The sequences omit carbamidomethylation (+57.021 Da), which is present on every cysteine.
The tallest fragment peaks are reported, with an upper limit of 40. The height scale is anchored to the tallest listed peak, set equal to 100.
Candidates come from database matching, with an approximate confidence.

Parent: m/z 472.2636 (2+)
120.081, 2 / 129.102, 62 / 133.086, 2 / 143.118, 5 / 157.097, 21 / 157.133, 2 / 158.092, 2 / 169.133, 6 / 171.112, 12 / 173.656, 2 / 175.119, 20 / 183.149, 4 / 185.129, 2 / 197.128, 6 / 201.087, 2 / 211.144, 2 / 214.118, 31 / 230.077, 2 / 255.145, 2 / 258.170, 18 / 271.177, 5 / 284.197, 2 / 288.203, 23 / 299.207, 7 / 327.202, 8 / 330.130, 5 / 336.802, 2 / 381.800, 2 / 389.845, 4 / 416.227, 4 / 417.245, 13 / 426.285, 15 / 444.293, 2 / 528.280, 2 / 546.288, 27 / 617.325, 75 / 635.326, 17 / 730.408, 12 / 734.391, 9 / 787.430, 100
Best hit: [Carbamyl]-IGLAEEIR
Assignment confidence: 0.90
Other candidates: n/a
PTMs: carbamylation on the N-terminus | Molecular formula: C40H70N12O14 | Calculated mass: 942.5134 Da | Share of listed intensity explained: 81% | Cleavages seen: 7 of 7 | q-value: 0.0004 | Species: Homo sapiens
Peak assignments: y(7) 787.43, y(5) 617.33, a(1) 129.10, b(2) 214.12, y(4) 546.29, y(2) 288.20, b(1) 157.10, y(1) 175.12, y(3) 417.25, y(6) 730.41, internal GL 171.11, b(3) 327.20, a(3) 299.21, internal AEE 330.13, internal GL-CO 143.12, y(2)-NH3 271.18, internal LA-CO 157.13, y(4)-H2O 528.28, internal AE 201.09, internal LA 185.13, y(1)-NH3 158.09

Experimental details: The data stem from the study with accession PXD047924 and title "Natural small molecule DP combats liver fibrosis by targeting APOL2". Species of origin: Homo sapiens. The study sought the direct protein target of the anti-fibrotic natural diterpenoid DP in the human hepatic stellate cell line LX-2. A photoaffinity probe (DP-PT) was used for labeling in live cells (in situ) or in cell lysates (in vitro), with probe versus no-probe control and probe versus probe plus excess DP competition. The peptides come from proteins digested with trypsin. The peptide ions were fragmented by HCD; the mass spectrometer was Q Exactive.